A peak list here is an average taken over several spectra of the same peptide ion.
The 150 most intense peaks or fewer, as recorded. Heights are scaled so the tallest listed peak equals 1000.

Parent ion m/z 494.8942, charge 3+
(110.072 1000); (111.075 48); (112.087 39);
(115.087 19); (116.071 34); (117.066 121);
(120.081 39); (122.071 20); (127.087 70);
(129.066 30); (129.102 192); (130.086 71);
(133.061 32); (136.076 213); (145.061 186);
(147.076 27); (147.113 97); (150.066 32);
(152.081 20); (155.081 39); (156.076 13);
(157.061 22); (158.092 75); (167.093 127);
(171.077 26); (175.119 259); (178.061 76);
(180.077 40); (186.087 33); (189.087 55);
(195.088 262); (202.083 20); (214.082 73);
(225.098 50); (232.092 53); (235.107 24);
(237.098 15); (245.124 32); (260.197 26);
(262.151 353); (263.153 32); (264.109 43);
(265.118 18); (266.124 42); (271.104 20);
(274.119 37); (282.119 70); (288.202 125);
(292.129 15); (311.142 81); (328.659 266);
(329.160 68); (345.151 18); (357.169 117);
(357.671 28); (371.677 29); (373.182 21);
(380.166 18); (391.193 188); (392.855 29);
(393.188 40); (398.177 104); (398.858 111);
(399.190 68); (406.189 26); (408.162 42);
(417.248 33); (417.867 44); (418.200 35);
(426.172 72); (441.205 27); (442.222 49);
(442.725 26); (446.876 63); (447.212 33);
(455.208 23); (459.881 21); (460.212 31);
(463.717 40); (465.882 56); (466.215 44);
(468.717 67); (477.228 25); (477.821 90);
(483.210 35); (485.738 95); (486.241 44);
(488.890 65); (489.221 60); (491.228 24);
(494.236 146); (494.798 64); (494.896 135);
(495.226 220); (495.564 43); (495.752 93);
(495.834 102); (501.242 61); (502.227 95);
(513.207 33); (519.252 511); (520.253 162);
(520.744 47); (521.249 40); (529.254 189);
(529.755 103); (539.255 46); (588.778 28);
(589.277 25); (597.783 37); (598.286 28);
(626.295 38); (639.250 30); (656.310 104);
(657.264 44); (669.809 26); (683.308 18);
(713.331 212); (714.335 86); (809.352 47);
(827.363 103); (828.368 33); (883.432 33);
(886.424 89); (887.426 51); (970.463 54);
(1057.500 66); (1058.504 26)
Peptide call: SGSGHSSGLGHQESR, 99%
Elemental formula: C57H91N23O24
Theoretical neutral mass: 1481.6607 Da
Source protein: Hornerin (HRNR, Q86YZ3)
Protein positions: 576-590
Explained peaks: imm H (110.072), y4 (519.252), y2 (262.151), y5 2+ (328.659), int GH (195.088), y1 (175.119), precursor 3+ 13C (495.226), y6 (713.331), y10 2+ (529.254), y3 (391.193), b2 (145.061), y4 13C (520.253), precursor 3+ (494.896), int GH-CO (167.093), a2 (117.066), y6 2+ (357.169), y5 (656.310), a5 (398.177), b10 (827.363), y10 2+ 13C (529.755), y9 2+ (485.738), y4-NH3 (502.227), y6 13C (714.335), y1-NH3 (158.092), b3-H2O (214.082), b5 (426.172), int SGH (282.119), y5 2+ 13C (329.160), y10 (1057.500), precursor-H2O 3+ (488.890), y13 3+ (446.876), y4-H2O (501.242), precursor-H2O 3+ 13C (489.221), y14 3+ (465.882), y9 (970.463), b3 (232.092), int HS (225.098), y8 2+ (442.222), imm H 13C (111.075), b10-H2O (809.352), y10-NH3 2+ (520.744), y14 3+ 13C (466.215), y12 3+ (417.867), y9 2+ 13C (486.241), precursor 3+ 13C2 (495.564), int SGH-H2O (264.109), int HQ (266.124), b5-H2O (408.162), y10-NH3 2+ 13C (521.249), imm R-NH3 (112.087), y12 2+ (626.295), y11 2+ (597.783), y12 3+ 13C (418.200), b10 13C (828.368), y8 (883.432), b6 (513.207), y13 3+ 13C (447.212), y2-NH3 (245.124), y2 13C (263.153), b8-H2O (639.250), y11-H2O 2+ (588.778), y11 2+ 13C (598.286), y6 2+ 13C (357.671), y10 13C (1058.504), y13 2+ (669.809), y8 2+ 13C (442.725), y11-H2O 2+ 13C (589.277), y9-NH3 2+ (477.228), y3-H2O (373.182), b4-H2O (271.104), int GSG (202.083)

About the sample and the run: Material from Homo sapiens was analysed. These are HCD spectra.